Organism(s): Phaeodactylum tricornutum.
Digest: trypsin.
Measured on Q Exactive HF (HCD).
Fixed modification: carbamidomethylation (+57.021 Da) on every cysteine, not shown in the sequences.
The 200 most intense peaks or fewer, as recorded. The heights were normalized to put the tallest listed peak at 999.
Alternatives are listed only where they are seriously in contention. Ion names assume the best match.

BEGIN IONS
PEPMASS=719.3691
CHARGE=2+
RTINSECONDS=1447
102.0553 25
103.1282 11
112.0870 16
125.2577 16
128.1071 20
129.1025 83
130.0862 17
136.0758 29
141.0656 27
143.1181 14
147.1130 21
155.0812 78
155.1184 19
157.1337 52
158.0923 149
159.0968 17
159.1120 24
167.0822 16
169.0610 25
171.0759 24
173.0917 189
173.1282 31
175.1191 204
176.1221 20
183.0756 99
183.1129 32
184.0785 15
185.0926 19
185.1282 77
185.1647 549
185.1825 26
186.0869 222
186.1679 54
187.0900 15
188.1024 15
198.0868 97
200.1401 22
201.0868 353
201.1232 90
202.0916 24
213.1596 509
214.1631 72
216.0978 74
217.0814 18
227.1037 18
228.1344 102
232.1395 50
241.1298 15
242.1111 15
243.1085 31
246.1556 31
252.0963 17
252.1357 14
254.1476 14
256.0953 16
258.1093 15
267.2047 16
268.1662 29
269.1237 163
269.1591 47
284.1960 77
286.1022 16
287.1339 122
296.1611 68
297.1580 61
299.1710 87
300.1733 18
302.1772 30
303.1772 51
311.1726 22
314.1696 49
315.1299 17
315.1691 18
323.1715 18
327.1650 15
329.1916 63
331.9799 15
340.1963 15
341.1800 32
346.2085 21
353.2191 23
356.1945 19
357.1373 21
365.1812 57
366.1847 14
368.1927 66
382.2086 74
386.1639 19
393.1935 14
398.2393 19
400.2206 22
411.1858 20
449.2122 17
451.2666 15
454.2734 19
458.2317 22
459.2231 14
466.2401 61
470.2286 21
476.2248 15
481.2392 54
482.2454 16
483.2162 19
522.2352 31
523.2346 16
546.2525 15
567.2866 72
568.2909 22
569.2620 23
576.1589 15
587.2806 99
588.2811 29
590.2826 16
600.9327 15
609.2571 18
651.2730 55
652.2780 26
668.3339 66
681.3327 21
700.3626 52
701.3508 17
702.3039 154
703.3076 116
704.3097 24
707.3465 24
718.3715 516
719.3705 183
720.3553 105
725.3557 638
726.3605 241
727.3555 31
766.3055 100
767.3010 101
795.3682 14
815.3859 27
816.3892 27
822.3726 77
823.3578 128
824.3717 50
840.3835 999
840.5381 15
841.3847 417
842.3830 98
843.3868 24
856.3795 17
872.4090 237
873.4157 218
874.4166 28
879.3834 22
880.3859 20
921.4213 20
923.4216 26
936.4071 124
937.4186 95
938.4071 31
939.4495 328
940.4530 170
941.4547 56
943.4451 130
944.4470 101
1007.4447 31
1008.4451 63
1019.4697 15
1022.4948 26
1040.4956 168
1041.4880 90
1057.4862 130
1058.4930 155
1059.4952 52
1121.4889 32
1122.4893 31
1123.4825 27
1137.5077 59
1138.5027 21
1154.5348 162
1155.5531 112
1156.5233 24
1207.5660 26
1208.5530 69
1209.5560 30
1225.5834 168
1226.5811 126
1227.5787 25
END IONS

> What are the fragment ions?
175.1191	y1 +R
232.1395	y2 +G
303.1772	y3 +A
466.2401	y4 +Y
567.2866	y5 +T
668.3339	y6 +T
725.3557	y7 +G
840.3835	y8 +N[Deamidated]
939.4495	y9 +V
470.2286	y9++
1040.4956	y10 +T
1154.5348	y11 +N
1225.5834	y12 +A
213.1596	b2 +VL
284.1960	b3 +A
398.2393	b4 +N
158.0923	y1-NH3
449.2122	y4-NH3
707.3465	y7-H2O
822.3726	y8-H2O
823.3578	y8-NH3
1022.4948	y10-H2O
1137.5077	y11-NH3
569.2620	y11-NH3++
1207.5660	y12-H2O
1208.5530	y12-NH3
185.1647	a2
719.3705	prec++
157.1337	int. LA-CO
173.1282	int. TV-CO
183.1129	int. TV-H2O
185.1282	int. LA
186.0869	int. AN
188.1024	int. NT-CO
198.0868	int. NT-H2O
201.1232	int. TV
216.0978	int. NT
269.1237	int. ANT-H2O
287.1339	int. ANT
299.1710	int. LAN
400.2206	int. LANT
112.0870	immonium R-NH3
136.0758	immonium Y
159.0968	y1-NH3 iso1
176.1221	y1 iso1
186.1679	a2 iso1
187.0900	int. AN iso1
214.1631	b2 iso1
300.1733	int. LAN iso1
568.2909	y5 iso1
726.3605	y7 iso1
841.3847	y8 iso1
842.3830	y8 iso2
843.3868	y8 iso3
940.4530	y9 iso1
941.4547	y9 iso2
1138.5027	y11-NH3 iso1
1209.5560	y12-NH3 iso1
1226.5811	y12 iso1
1227.5787	y12 iso2

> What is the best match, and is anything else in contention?
VLANTVN[Deamidated]GTTYAGR, probability 99%

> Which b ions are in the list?
b2, b3 and b4.